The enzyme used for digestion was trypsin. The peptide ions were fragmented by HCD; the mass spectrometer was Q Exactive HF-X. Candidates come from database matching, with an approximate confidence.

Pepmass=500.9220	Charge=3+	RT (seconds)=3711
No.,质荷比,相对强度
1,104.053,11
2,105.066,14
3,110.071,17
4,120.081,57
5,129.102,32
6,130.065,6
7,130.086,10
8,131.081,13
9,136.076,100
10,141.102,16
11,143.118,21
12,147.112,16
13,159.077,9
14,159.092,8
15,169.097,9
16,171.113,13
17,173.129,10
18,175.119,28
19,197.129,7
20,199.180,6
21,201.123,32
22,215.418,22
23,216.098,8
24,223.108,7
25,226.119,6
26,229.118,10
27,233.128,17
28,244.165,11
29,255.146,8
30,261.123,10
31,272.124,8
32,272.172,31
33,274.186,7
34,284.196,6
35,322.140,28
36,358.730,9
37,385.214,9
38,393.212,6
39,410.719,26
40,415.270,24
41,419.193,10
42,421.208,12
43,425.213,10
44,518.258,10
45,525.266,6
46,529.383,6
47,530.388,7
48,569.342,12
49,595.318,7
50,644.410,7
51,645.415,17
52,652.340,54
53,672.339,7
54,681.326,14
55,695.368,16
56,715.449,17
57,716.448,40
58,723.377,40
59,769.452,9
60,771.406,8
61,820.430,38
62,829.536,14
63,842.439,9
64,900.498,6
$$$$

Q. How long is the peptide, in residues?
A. The peptide is 14 residues long.

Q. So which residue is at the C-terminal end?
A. Arginine (R).

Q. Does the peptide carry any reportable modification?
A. No modifications to list.

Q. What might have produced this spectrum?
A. TGYVPYPAGGLSYR
Match confidence: 0.99

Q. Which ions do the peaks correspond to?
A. 131.08 -> a2 | 136.08 -> imm Y | 159.08 -> b2 | 175.12 -> y1 | 226.12 -> internal PAG | 322.14 -> b3 | 393.21 -> a4 | 410.72 -> y8++ | 421.21 -> b4 | 425.21 -> y3 | 518.26 -> b5 | 595.32 -> y5 | 652.34 -> y6 | 681.33 -> b6 | 723.38 -> y7 | 820.43 -> y8

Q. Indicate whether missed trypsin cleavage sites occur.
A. No site was missed.

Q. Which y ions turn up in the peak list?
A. y1, y3, y5, y6, y7 and y8.